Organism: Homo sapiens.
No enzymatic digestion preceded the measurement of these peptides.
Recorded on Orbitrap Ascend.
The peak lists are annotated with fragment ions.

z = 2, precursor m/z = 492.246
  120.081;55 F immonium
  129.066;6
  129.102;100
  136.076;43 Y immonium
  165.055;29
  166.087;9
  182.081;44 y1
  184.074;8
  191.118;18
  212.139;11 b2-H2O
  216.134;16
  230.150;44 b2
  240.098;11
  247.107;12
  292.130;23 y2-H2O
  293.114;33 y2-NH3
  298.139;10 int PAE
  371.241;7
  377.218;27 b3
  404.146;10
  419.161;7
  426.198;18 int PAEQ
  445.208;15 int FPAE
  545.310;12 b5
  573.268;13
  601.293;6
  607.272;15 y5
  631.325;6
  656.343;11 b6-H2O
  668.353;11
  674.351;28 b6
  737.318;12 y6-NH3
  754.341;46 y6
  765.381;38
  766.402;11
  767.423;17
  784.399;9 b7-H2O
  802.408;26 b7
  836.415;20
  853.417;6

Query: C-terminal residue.
Tyrosine, symbol Y.

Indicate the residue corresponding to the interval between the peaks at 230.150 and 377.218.
With a residue mass of 147.068, phenylalanine (F) matches the gap of 147.068.

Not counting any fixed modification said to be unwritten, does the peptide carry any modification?
None.

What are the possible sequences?
#1 TKFPAEQY - 99%

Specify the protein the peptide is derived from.
Translin (TSN, Q15631), residues 77 to 84.

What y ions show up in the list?
y1, y5 and y6.

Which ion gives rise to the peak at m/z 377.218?
Identity of m/z 377.218: b3 - the first 3 residues (TKF), charge 1+.

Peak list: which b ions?
b2, b3, b5, b6 and b7.